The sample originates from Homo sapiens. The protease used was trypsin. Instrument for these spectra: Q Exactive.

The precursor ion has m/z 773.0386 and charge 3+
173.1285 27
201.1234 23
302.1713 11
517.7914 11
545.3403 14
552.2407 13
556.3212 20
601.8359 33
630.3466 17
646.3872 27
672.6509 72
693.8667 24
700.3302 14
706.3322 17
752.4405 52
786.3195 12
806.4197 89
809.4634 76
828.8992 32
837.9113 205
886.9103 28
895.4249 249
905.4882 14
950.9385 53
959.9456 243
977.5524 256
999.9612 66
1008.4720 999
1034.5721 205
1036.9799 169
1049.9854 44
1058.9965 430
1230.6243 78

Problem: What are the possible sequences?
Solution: TVTPEDQC[Carbamidomethyl]RPNNVC[Carbamidomethyl]TGVLTR
Confidence in the match: firm, 99%
Could also be: none

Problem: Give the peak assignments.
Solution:
545.3403 y5
646.3872 y6
806.4197 y7
905.4882 y8
1230.6243 y11
693.8667 y12++
837.9113 y14++
895.4249 y15++
959.9456 y16++
1008.4720 y17++
672.6509 y17+++
1058.9965 y18++
706.3322 y18+++
201.1234 b2
302.1713 b3
828.8992 y14-H2O++
886.9103 y15-NH3++
950.9385 y16-H2O++
999.9612 y17-NH3++
1049.9854 y18-H2O++
173.1285 a2
786.3195 int. PEDQC[Carbamidomethyl]R